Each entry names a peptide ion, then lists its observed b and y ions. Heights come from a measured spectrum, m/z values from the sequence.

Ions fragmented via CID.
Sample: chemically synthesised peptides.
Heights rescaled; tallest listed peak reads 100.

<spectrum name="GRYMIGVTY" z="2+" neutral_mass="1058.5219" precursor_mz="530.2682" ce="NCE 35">
<mz>182.081 214.130 254.620 283.129 311.163 377.193 382.197 389.207 439.731 501.758 508.234 552.303 621.318 678.339 683.343 777.408 846.407 878.455</mz>
<intensity>16 1 1 68 1 1 1 4 54 1 7 5 24 4 1 100 2 38</intensity>
<ion>"y1" "b2" "b4++" "y2" "b5++" "b3" "y3" "b7++" "b8++" "y8++" "b4" "y5" "b5" "b6" "y6" "b7" "y7" "b8"</ion>
</spectrum>

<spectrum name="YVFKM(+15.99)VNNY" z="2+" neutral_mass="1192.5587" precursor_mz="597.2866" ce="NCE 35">
<mz>182.081 263.139 296.124 343.173 392.687 410.167 410.207 449.728 466.221 506.750 509.235 515.755 538.302 656.271 685.338 784.366 784.406 898.449 931.434 1012.492 1030.503</mz>
<intensity>5 43 17 1 3 27 27 6 14 100 3 5 4 5 4 57 57 35 90 15 3</intensity>
<ion>"y1" "b2" "y2" "b5++" "y6++" "y3" "b3" "b7++" "y7++" "b8++" "y4" "y8++" "b4" "y5" "b5" "y6" "b6" "b7" "y7" "b8" "y8"</ion>
</spectrum>

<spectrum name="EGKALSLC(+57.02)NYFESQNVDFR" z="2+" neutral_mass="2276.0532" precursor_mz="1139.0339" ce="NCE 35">
<mz>322.187 386.203 437.214 487.242 499.287 536.283 568.774 571.267 586.320 642.308 650.326 699.404 778.384 814.375 846.378 859.434 865.416 871.396 889.894 920.930 946.436 973.477 978.444 981.954 994.459 1046.002 1051.978 1141.527 1283.609 1304.591 1412.651 1418.634 1499.683 1578.664 1627.742 1691.748 1741.785 1778.780 1840.853 1891.864 1955.880 1962.901</mz>
<intensity>29 4 21 1 15 7 3 1 6 1 31 13 17 1 2 8 100 1 1 3 3 11 2 1 55 38 3 7 15 34 34 49 7 82 13 35 6 76 18 21 70 18</intensity>
<ion>"y2" "b4" "y3" "b9++" "b5" "y4" "b10++" "y9++" "b6" "b11++" "y5" "b7" "y6" "b14++" "y13++" "b8" "y7" "b15++" "y14++" "b16++" "y15++" "b9" "b17++" "y16++" "y8" "y17++" "b18++" "y9" "b11" "y10" "b12" "y11" "b13" "y12" "b14" "y13" "b15" "y14" "b16" "y15" "b17" "y16"</ion>
</spectrum>

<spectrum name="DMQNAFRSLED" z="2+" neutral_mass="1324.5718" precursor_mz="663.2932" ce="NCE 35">
<mz>247.075 263.087 310.156 375.133 376.171 419.209 432.195 463.203 475.711 489.176 532.253 540.259 560.213 596.774 605.780 619.305 707.282 766.373 837.410 863.383 950.415 951.453 1063.499 1079.512 1192.542</mz>
<intensity>2 14 1 4 3 1 2 9 4 5 18 22 26 100 6 24 12 34 10 33 13 20 70 3 1</intensity>
<ion>"b2" "y2" "y5++" "b3" "y3" "y7++" "b7++" "y4" "b8++" "b4" "b9++" "y9++" "b5" "b10++" "y10++" "y5" "b6" "y6" "y7" "b7" "b8" "y8" "b9" "y9" "b10"</ion>
</spectrum>

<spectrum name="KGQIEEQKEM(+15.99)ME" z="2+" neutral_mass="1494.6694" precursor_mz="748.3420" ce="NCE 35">
<mz>279.101 314.182 343.179 406.170 407.209 426.136 427.266 471.256 535.212 535.777 555.179 556.309 591.755 609.295 674.815 683.274 684.294 685.352 811.332 813.410 940.375 941.505 1069.418 1070.548 1182.502 1217.583 1310.560 1348.624 1367.582</mz>
<intensity>7 3 3 2 1 6 8 9 5 5 5 14 6 27 100 36 43 24 8 24 9 25 15 18 5 4 1 1 16</intensity>
<ion>"y2" "b3" "b6++" "y6++" "b7++" "y3" "b4" "b8++" "y8++" "b9++" "y4" "b5" "y9++" "b10++" "b11++" "y5" "y11++" "b6" "y6" "b7" "y7" "b8" "y8" "b9" "y9" "b10" "y10" "b11" "y11"</ion>
</spectrum>

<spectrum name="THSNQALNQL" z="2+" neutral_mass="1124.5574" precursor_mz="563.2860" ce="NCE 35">
<mz>239.114 260.160 284.627 320.146 326.146 374.203 376.688 433.709 440.189 487.287 497.739 558.325 568.247 639.284 686.383 752.369 800.426 866.411 887.458 994.470 1024.517</mz>
<intensity>4 12 1 1 1 44 6 18 5 15 100 1 6 32 3 98 1 30 2 5 1</intensity>
<ion>"b2" "y2" "b5++" "b6++" "b3" "y3" "b7++" "b8++" "b4" "y4" "b9++" "y5" "b5" "b6" "y6" "b7" "y7" "b8" "y8" "b9" "y9"</ion>
</spectrum>

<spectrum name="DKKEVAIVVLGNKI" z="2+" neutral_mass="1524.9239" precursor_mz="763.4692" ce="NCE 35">
<mz>244.129 260.197 372.224 374.240 428.287 431.261 442.266 463.805 491.800 501.267 513.340 544.345 548.342 576.853 577.861 600.335 633.874 641.908 643.414 671.372 697.922 705.956 742.482 784.456 855.566 883.525 926.603 982.593 1025.672 1095.677 1152.699 1154.714 1266.742 1282.809 1394.837</mz>
<intensity>2 2 3 2 1 13 1 1 1 9 2 25 1 1 1 18 4 36 28 14 55 100 34 28 18 27 35 31 26 29 8 38 8 18 1</intensity>
<ion>"b2" "y2" "b3" "y3" "y8++" "y4" "b8++" "y9++" "b9++" "b4" "y10++" "y5" "b10++" "b11++" "y11++" "b5" "b12++" "y12++" "y6" "b6" "b13++" "y13++" "y7" "b7" "y8" "b8" "y9" "b9" "y10" "b10" "b11" "y11" "b12" "y12" "b13"</ion>
</spectrum>